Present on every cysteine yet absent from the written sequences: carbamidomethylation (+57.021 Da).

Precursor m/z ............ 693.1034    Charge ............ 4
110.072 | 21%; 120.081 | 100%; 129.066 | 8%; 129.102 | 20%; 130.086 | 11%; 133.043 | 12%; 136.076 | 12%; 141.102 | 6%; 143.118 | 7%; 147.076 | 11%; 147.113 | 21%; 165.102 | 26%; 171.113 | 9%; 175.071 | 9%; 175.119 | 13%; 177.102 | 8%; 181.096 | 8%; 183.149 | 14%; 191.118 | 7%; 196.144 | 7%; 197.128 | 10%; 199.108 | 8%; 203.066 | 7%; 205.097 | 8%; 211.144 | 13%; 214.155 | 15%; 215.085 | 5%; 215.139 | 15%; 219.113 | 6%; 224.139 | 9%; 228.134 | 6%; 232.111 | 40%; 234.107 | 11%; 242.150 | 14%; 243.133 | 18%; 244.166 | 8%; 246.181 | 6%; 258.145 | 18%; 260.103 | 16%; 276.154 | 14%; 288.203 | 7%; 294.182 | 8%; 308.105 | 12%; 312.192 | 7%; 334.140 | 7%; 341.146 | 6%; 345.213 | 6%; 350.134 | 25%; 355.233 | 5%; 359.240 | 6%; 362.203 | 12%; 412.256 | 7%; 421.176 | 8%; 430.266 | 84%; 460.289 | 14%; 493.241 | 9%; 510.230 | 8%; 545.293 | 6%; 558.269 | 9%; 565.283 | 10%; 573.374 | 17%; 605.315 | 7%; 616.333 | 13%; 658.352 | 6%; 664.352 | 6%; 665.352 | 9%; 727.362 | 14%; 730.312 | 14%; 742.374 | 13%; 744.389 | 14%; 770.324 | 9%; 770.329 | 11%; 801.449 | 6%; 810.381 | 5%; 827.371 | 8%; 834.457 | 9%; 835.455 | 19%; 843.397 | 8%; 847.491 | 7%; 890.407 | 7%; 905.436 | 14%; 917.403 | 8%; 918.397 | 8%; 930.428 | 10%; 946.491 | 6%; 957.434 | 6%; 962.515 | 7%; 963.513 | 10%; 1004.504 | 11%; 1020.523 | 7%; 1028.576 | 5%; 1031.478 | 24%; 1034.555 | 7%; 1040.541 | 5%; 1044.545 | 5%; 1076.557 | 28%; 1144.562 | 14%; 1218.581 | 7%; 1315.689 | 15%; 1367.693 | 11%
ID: SSM[Oxidation]ANQRPNEPILPTIVYHTIDEK (confidence 90%)
Mods: oxidation on M3; Calculated mass: 2768.3803 Da; Intensity explained: 16%; Bonds covered: 8 of 23; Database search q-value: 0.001; Measured neutral mass: 2768.384 Da
What each peak is:
- y1+, 147.11
- y2+, 276.15
- y5+, 605.32
- y6+, 742.37
- y7+, 905.44
- y8+, 1004.50
- y11+, 1315.69
- y11++, 658.35
- b2+, 175.07
- y1-H2O+, 129.10
- y1-NH3+, 130.09
- y2-H2O+, 258.15
- a2+, 147.08
- imm H, 110.07
- imm Y, 136.08

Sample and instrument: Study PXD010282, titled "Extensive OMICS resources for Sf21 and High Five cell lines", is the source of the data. Species in the dataset: Spodoptera frugiperda and Trichoplusia ni. The sample: strain: Sf21; material: cells; extract: tryptic peptides, high pH reversed-phase prefractionated; method: MaxQuant Andromeda peak list, HCD FTMS. Protein digestion was performed with trypsin. The peak lists were processed by MaxQuant, which moves fragments of known charge to their 1+ m/z.